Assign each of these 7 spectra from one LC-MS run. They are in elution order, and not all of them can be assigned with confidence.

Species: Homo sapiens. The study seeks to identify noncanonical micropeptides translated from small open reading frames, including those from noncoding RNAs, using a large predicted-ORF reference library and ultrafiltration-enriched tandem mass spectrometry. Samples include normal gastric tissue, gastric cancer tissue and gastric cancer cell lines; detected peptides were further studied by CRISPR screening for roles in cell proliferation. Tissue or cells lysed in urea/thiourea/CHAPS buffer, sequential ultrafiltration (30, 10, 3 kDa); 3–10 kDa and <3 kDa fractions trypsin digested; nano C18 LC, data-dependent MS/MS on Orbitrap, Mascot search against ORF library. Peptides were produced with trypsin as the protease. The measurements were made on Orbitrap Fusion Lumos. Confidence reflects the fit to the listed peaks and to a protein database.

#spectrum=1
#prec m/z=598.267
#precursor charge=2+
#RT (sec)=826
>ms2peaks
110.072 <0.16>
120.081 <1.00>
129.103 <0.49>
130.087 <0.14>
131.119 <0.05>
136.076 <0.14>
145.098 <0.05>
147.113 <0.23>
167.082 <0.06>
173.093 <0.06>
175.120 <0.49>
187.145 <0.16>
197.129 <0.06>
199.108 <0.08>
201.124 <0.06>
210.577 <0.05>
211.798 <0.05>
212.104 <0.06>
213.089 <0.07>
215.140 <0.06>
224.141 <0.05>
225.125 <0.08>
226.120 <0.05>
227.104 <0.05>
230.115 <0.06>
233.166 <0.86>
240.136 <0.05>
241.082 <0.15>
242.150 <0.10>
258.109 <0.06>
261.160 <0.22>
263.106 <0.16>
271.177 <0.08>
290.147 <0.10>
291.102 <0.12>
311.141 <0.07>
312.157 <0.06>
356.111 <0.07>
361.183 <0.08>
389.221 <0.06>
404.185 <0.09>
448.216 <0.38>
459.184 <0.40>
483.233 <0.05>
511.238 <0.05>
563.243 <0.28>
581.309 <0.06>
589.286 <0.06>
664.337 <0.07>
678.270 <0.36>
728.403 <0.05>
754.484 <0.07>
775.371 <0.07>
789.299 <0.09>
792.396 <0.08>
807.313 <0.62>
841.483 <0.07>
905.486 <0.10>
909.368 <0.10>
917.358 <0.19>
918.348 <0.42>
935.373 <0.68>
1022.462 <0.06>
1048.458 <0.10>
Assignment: FLQEDDSADR
ID confidence: almost certain, 99%
Not ruled out: none close
Chemical formula: C49H74N14O21 | Backbone bonds with an ion: 9 of 9 | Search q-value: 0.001 | Protein match: Anion exchange protein 2 (SLC4A2, P04920) | Neutral mass: 1194.519 Da | Peptide ends: one end was not made by the enzyme
Marked peaks:
F immonium	120.081
y1	175.120
internal QE-CO	230.115
a2	233.166
internal LQ	242.150
internal QE	258.109
b2	261.160
y2	290.147
y3	361.183
b3	389.221
y4	448.216
y8-H2O²⁺	459.184
y5	563.243
y6	678.270
y7-H2O	789.299
y7	807.313
y8-H2O	917.358
y8-NH3	918.348
y8	935.373
y9	1048.458

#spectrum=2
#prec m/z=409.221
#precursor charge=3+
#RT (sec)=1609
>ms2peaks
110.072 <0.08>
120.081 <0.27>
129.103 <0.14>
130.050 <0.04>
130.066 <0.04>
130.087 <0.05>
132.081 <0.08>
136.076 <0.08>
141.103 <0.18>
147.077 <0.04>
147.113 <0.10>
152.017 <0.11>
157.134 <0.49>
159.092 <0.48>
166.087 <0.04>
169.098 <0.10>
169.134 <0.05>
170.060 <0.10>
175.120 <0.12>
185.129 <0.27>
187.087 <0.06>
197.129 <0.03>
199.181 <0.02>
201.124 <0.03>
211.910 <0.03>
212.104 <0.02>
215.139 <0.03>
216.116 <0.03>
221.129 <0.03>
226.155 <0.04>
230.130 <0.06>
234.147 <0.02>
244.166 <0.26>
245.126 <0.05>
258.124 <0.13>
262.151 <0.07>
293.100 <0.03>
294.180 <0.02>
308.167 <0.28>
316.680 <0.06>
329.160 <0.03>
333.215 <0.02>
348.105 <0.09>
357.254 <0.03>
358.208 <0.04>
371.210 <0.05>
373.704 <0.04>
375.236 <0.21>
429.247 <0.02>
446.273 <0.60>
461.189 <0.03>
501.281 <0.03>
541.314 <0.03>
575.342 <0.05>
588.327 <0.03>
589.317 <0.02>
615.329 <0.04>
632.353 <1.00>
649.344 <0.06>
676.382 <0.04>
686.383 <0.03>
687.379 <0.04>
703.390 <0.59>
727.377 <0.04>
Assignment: PVGPENGVELSK
ID confidence: highly likely, 95%
Not ruled out: none close
Chemical formula: C53H88N14O19 | Backbone bonds with an ion: 6 of 11 | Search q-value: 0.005 | Protein match: Signal recognition particle receptor subunit alpha (SRPRA, P08240) | Neutral mass: 1224.641 Da | Peptide ends: one end was not made by the enzyme
Marked peaks:
y1-H2O	129.103
y1-NH3	130.087
y1	147.113
a2	169.134
b2	197.129
a3	226.155
y4-NH3²⁺	230.130
y2	234.147
y6-NH3²⁺	308.167
y6²⁺	316.680
y7²⁺	373.704
y5	575.342
y6-NH3	615.329
y6	632.353

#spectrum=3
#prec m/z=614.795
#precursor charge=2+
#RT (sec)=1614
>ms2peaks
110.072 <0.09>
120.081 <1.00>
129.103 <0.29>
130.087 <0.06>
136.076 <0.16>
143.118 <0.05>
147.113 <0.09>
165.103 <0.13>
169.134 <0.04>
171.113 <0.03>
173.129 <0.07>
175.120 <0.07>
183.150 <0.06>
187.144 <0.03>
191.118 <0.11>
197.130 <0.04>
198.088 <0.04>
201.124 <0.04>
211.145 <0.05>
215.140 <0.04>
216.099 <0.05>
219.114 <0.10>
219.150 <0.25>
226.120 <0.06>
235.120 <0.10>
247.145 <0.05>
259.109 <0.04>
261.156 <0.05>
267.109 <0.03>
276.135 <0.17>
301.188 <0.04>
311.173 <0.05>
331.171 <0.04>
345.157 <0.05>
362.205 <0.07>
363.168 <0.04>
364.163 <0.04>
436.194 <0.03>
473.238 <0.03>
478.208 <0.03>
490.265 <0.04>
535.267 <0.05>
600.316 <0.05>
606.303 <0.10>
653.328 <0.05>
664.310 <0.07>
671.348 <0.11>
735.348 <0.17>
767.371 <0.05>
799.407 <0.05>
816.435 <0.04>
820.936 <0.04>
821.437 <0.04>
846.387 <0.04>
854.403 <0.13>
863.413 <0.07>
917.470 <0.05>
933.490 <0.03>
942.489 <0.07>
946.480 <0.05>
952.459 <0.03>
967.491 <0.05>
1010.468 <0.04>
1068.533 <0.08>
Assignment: FAFQAEVNRM[Oxidation]
ID confidence: highly likely, 90%
Not ruled out: none close
Chemical formula: C54H81N15O16S | Backbone bonds with an ion: 5 of 9 | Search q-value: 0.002 | Protein match: Endoplasmin (HSP90B1, P14625) | Neutral mass: 1227.575 Da | Peptide ends: one end was not made by the enzyme
Marked peaks:
F immonium	120.081
a2	191.118
b2	219.114
y4	535.267
y5-CH4SO	600.316
y5	664.310
y6-CH4SO	671.348
y6	735.348
y7-CH4SO	799.407
y7-NH3	846.387
y7	863.413
y8-CH4SO	946.480
y8	1010.468

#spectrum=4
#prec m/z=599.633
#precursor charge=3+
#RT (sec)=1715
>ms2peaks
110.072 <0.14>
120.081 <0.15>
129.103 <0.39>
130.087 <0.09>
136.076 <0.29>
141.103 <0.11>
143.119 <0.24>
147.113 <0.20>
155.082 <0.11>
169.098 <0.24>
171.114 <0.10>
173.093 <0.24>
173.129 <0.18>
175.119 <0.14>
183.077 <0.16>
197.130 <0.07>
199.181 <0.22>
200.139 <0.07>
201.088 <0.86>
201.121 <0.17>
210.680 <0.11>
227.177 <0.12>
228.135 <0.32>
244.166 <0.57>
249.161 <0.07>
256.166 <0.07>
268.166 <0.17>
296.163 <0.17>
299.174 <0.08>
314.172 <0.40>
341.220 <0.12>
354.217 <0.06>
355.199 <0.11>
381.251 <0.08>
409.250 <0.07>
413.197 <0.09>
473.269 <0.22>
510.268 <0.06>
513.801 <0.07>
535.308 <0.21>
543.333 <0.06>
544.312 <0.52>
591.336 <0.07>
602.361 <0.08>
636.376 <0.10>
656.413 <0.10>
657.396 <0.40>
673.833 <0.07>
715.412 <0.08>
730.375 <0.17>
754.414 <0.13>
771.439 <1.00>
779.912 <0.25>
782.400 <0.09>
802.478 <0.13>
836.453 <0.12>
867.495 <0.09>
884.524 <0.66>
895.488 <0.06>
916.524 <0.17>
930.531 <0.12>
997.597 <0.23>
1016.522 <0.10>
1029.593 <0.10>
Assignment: no reliable match
Neutral mass: 1795.877 Da

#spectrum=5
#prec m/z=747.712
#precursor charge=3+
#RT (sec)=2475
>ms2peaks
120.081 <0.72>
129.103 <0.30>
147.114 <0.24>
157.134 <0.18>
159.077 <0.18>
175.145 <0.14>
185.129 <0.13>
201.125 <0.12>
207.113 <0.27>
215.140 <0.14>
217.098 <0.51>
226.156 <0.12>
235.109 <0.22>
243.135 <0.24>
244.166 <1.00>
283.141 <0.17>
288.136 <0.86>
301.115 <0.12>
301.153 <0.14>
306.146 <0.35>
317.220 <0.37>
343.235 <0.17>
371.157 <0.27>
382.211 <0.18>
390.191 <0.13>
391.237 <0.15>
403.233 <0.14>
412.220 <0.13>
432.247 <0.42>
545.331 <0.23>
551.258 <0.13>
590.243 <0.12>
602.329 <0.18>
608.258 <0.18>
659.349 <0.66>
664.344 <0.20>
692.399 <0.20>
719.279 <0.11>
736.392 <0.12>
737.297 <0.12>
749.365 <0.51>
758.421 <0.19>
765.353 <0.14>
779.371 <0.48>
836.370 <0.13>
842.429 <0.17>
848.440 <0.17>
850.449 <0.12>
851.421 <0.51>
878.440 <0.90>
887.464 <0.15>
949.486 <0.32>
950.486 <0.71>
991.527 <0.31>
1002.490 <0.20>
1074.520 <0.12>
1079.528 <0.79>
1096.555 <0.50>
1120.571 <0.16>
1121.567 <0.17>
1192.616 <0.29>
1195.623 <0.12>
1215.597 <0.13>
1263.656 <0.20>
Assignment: YEPIFLDIFQNPYEEPPK as its M+2 isotope
ID confidence: about even, 45%
Not ruled out: none close
Neutral mass: 2240.114 Da (M+2 peak)
Marked peaks:
F immonium	120.081
y1-H2O	129.103
y1	147.114
y2-H2O	226.156
y2	244.166
y9²⁺	551.258
b7	878.440
b8	991.527
b9-H2O	1120.571
b9-H2O M+1	1121.567

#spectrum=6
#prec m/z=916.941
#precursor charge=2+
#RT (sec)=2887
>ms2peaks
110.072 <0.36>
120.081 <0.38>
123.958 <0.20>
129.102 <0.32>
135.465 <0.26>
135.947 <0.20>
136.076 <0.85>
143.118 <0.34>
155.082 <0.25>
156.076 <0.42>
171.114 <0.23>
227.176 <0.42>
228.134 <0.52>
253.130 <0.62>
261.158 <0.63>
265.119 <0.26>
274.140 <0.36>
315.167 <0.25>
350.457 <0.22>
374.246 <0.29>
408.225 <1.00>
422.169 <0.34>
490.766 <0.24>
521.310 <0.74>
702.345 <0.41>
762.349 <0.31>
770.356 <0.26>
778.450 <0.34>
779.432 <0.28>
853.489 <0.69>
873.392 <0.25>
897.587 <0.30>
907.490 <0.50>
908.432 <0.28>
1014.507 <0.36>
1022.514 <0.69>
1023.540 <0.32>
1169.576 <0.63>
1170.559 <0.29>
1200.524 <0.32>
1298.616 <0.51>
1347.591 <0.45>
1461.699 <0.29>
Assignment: LNSGYEFDEGSIIFNK
ID confidence: almost certain, 99%
Not ruled out: none close
Chemical formula: C83H121N19O28 | Backbone bonds with an ion: 11 of 15 | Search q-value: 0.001 | Protein match: ATP synthase F(1) complex subunit gamma, mitochondrial (ATP5F1C, P36542) | Neutral mass: 1831.867 Da | Peptide ends: one end was not made by the enzyme
Marked peaks:
F immonium	120.081
y1-H2O	129.102
Y immonium	136.076
internal II	227.176
b2	228.134
y2	261.158
b3	315.167
internal IIF	374.246
y3	408.225
internal NSGY	422.169
y4	521.310
y7	778.450
y8	907.490
p-NH3²⁺	908.432
y9	1022.514
y10	1169.576
y11	1298.616
y12	1461.699

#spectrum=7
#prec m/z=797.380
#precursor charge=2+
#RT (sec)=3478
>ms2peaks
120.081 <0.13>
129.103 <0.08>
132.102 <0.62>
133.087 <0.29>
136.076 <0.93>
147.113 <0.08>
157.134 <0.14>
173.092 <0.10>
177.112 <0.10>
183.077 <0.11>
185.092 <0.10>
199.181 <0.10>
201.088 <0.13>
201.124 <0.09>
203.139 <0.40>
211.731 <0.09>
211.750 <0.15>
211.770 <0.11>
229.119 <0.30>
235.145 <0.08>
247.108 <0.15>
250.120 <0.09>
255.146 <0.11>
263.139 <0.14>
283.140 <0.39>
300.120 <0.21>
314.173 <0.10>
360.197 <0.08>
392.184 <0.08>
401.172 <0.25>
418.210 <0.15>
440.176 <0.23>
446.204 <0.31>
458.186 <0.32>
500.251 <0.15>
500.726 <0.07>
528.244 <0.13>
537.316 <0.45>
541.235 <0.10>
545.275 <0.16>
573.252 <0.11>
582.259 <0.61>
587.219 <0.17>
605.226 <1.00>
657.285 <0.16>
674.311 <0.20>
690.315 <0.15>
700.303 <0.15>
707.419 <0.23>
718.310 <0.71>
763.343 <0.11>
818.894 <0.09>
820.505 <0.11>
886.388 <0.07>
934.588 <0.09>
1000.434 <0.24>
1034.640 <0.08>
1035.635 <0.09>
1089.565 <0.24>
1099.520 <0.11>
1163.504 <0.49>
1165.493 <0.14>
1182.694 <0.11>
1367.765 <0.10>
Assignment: [Delta:H(2)C(2)]-TGDTGM[Oxidation]LPANYVEAI
ID confidence: highly likely, 85%
Not ruled out: none close
Backbone bonds with an ion: 11 of 14 | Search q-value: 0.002 | Protein match: LIM and SH3 domain protein 1 (LASP1, Q14847) | Neutral mass: 1592.745 Da
Marked peaks:
y1	132.102
Y immonium	136.076
internal EA-CO	173.092
internal EA-H2O	183.077
b2	185.092
internal EA	201.088
internal VE-CO	201.124
y2	203.139
internal VE	229.119
internal YV-CO	235.145
internal YV	263.139
internal PAN	283.140
b3	300.120
y3-H2O	314.173
internal YVE	392.184
b4	401.172
b5-H2O	440.176
internal PANY	446.204
b5	458.186
internal PANYV	545.275
b6-H2O	587.219
b6	605.226
a7	690.315
b7-H2O	700.303
b7	718.310
b9	886.388
b10	1000.434
b11	1163.504